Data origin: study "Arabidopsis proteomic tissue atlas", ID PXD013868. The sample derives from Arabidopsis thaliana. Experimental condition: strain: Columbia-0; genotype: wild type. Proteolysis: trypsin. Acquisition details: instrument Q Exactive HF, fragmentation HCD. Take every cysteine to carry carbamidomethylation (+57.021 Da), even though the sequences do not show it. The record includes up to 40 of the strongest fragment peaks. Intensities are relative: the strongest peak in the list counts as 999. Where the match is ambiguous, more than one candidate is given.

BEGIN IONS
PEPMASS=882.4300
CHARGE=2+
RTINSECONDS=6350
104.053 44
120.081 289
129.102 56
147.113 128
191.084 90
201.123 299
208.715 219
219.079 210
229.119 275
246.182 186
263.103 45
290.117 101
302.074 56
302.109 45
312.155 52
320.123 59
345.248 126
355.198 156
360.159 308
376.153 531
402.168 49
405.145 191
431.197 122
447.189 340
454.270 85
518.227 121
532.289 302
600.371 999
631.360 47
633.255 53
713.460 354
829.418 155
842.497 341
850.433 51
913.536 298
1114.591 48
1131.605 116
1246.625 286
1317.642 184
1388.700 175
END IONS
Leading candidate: DLM[Oxidation]AADW[Dioxidation]AELPSAVVK
Conf.: fairly confident
Close rivals: n/a
PTMs: oxidation on M3 and dioxidation on W7 | Theoretical neutral mass: 1762.8448 Da | Precursor mass error: +0.4 ppm | Share of listed intensity explained: 73% | Neutral mass: 1762.845 Da
Peak identities: 147.113 y1, 246.182 y2, 345.248 y3, 600.371 y6, 713.460 y7, 842.497 y8, 913.536 y9, 1131.605 y10, 1246.625 y11, 1388.700 y13, 229.119 b2, 376.153 b3, 447.189 b4, 518.227 b5, 633.255 b6, 129.102 y1-H2O, 312.155 b3-CH4SO, 201.123 a2, 850.433 p-CH4SO++, 191.084 internal M[Oxidation]A-CO, 219.079 internal M[Oxidation]A, 290.117 internal M[Oxidation]AA, 355.198 internal PSAV, 405.145 internal M[Oxidation]AAD, 104.053 immonium M